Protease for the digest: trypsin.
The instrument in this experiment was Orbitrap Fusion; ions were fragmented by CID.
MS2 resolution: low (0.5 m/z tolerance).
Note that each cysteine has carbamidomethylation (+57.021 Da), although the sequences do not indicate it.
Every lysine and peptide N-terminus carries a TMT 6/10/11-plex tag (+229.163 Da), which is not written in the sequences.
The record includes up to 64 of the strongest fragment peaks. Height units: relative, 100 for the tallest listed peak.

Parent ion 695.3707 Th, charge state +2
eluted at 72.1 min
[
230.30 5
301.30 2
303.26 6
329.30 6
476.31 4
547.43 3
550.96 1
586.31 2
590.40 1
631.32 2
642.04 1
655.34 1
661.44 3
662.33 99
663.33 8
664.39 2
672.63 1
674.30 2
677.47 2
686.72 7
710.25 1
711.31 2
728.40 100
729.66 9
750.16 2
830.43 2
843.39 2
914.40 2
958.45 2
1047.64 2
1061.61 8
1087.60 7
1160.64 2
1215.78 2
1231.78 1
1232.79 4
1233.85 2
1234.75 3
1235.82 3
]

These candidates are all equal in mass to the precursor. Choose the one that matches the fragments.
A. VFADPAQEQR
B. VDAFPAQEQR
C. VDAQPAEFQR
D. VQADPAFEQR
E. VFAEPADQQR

Choice A, VFADPAQEQR. The counts of b and y ions that match are 14 for A, 10 for B, 5 for C, 6 for D and 9 for E.

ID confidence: very strong
Ions assigned:
728.40 y6
662.33 b4
1061.61 y9
663.33 b4 iso1
1087.60 b8
329.30 b1
303.26 y2
476.31 b2
547.43 b3
830.43 b6
958.45 b7
301.30 a1
1215.78 b9
914.40 y8